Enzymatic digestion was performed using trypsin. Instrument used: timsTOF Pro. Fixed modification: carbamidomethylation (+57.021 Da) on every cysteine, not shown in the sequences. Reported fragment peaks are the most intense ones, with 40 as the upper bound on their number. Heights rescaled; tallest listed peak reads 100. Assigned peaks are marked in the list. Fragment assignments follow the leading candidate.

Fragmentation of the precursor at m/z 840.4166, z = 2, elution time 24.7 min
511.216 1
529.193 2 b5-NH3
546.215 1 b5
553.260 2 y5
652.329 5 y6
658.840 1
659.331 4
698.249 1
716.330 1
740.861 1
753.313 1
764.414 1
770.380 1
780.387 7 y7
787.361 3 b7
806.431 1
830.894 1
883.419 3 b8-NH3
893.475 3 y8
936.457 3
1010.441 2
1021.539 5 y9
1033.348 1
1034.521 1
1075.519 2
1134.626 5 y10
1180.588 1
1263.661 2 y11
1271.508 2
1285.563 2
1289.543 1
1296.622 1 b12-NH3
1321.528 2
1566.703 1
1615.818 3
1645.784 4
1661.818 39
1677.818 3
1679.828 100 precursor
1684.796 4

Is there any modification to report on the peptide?
No modification to report.

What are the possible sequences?
QSNSELQLQVDAYGK
Match confidence: almost certain

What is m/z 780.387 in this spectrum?
m/z 780.387 represents y7, namely the last 7 residues (QVDAYGK), charge 1+.

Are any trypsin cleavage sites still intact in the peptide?
Count: 0.

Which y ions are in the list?
y5, y6, y7, y8, y9, y10 and y11.